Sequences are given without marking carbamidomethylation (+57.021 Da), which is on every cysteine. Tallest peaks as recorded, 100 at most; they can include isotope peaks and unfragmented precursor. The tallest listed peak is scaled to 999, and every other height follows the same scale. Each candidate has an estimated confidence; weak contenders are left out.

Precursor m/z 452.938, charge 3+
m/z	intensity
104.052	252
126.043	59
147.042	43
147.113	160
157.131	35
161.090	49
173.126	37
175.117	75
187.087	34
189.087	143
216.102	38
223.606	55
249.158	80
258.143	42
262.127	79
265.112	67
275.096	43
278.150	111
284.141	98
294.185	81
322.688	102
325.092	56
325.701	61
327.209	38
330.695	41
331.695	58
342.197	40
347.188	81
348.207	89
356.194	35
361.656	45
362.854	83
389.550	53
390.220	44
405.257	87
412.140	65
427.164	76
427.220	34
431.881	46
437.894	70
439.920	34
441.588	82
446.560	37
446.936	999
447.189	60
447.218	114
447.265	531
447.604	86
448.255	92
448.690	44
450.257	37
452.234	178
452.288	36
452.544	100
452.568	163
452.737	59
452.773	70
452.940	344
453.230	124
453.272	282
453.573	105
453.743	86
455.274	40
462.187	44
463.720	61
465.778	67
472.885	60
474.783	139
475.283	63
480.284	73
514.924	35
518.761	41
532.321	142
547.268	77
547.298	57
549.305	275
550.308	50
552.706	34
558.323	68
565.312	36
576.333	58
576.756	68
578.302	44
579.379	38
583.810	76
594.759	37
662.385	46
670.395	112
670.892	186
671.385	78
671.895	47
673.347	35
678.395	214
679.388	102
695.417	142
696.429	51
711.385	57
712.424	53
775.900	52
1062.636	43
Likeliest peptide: QLRPSLITGIMK
Confidence in the match: 0.98
Monoisotopic mass: 1355.7959 Da
Protein match: Glutathione S-transferase kappa 1 (GSTK1, Q9Y2Q3)
Residues: 38-49
Precursor neutral mass: 1355.792 Da
Peptide ends: one end was not made by the enzyme
Fragment annotation:
m/z 104.052: imm. M
m/z 147.113: y(1)+
m/z 278.150: y(2)+
m/z 322.688: y(6)-H2O++
m/z 331.695: y(6)++
m/z 348.207: b(6)++
m/z 446.936: precursor-H2O+++
m/z 448.255: y(4)+
m/z 455.274: b(8)++
m/z 474.783: b(9)-H2O++
m/z 475.283: b(9)-H2O++ isotope
m/z 480.284: y(9)++
m/z 549.305: y(5)+
m/z 550.308: y(5)+ isotope
m/z 558.323: y(10)++
m/z 565.312: b(5)-NH3+
m/z 662.385: y(6)+
m/z 678.395: b(6)-NH3+
m/z 695.417: b(6)+
m/z 1062.636: b(10)-NH3+

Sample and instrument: Species of origin: Homo sapiens. Conditions of this sample: strain: HepaRG; material: differentiated HepaRG cells. Proteins were subjected to digestion with trypsin. Instrument | 6550 iFunnel Q-TOF LC/MS.